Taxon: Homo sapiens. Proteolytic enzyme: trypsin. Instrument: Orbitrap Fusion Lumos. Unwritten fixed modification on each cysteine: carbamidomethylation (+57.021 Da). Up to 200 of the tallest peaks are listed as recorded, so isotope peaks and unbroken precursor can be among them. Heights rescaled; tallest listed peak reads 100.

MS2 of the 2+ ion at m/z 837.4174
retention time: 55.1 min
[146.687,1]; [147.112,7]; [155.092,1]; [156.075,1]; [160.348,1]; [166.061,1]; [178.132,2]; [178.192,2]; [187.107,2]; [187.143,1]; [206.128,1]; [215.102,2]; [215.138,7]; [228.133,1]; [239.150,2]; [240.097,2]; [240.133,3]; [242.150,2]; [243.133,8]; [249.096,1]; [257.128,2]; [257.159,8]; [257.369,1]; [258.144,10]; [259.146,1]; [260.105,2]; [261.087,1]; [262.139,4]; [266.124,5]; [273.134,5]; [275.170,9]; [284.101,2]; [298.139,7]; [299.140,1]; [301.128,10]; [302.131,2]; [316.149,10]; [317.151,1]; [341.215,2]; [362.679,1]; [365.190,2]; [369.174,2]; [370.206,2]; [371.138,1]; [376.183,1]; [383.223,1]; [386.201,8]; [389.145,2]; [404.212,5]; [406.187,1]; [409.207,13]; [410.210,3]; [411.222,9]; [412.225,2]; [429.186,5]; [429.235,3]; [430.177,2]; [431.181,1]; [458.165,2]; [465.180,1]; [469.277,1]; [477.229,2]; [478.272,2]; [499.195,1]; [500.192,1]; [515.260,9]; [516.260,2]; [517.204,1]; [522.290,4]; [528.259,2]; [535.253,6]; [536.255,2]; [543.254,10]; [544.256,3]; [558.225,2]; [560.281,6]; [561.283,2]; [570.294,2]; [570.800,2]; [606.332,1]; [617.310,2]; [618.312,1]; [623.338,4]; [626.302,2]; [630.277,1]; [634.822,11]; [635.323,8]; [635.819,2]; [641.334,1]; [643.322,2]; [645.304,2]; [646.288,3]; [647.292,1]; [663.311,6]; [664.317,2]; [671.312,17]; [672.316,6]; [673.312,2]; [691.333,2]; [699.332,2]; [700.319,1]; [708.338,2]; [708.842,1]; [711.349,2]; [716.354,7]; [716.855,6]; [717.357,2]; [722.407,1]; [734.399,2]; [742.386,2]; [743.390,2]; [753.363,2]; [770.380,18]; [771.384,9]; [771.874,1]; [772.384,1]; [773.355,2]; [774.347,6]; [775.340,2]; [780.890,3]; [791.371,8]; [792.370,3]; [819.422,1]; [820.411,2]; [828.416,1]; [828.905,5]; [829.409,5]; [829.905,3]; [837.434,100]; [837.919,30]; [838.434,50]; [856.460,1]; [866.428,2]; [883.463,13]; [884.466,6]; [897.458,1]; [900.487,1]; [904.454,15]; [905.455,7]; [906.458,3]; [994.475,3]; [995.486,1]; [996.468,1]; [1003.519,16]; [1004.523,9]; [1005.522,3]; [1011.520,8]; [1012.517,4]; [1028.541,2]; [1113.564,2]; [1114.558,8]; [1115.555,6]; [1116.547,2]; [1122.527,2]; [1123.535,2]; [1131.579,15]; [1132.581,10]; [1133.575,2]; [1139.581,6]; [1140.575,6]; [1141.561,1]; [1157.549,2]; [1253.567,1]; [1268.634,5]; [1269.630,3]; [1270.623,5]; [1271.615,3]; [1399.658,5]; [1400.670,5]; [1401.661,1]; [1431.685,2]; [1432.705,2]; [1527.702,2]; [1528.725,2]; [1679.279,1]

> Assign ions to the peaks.
147.112 y1+ +K, 275.170 y2+ +Q, 404.212 y3+ +E, 535.253 y4+ +M, 663.311 y5+ +Q, 791.371 y6+ +Q, 904.454 y7+ +I, 1003.519 y8+ +V, 1131.579 y9+ +Q, 1268.634 y10+ +H, 634.822 y10++, 716.354 y11++ +Y, 243.133 b2+ +LE, 543.254 b4+ +YH, 671.312 b5+ +Q, 770.380 b6+ +V, 883.463 b7+ +I, 1011.520 b8+ +Q, 1139.581 b9+ +Q, 570.294 b9++, 1270.623 b10+ +M, 1399.658 b11+ +E, 257.159 y2-H2O+, 258.144 y2-NH3+, 386.201 y3-H2O+, 645.304 y5-H2O+, 646.288 y5-NH3+, 773.355 y6-H2O+, 774.347 y6-NH3+, 1113.564 y9-H2O+, 1114.558 y9-NH3+, 771.874 y12-H2O++, 691.333 b11-H2O++, 215.138 a2+, 515.260 a4+, 643.322 a5+, 742.386 a6+, 828.416 prec-H2O++, 828.905 prec-NH3++, 228.133 int QV, 242.150 int IQ, 260.105 int QM, 261.087 int ME, 266.124 int HQ, 273.134 int YH-CO, 301.128 int YH, 341.215 int QVI, 365.190 int HQV, 370.206 int IQQ, 371.138 int QME-H2O, 389.145 int QME, 429.186 int YHQ, 469.277 int QVIQ, 478.272 int HQVI, 517.204 int QQME, 558.225 int EYHQ, 259.146 y2-NH3+ isotope, 302.131 int YH isotope, 516.260 a4+ isotope, 536.255 y4+ isotope, 544.256 b4+ isotope, 570.800 b9++ isotope, 635.323 y10++ isotope, 635.819 y10++ 2nd isotope, 647.292 y5-NH3+ isotope, 664.317 y5+ isotope, 672.316 b5+ isotope, 716.855 y11++ isotope, 717.357 y11++ 2nd isotope, 743.390 a6+ isotope, 771.384 b6+ isotope, 772.384 b6+ 2nd isotope, 792.370 y6+ isotope, 829.409 prec-NH3++ isotope, 829.905 prec-NH3++ 2nd isotope, 884.466 b7+ isotope, 905.455 y7+ isotope, 906.458 y7+ 2nd isotope, 1004.523 y8+ isotope, 1005.522 y8+ 2nd isotope, 1012.517 b8+ isotope, 1115.555 y9-NH3+ isotope, 1132.581 y9+ isotope, 1133.575 y9+ 2nd isotope, 1140.575 b9+ isotope, 1269.630 y10+ isotope, 1400.670 b11+ isotope

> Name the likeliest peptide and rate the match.
LEYHQVIQQMEQK, 99%

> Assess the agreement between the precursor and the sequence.
The m/z calculates to 837.4194, so the error is -2.4 ppm.

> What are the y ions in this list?
y1, y2, y3, y4, y5, y6, y7, y8, y9, y10 and y11.

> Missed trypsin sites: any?
No site was missed.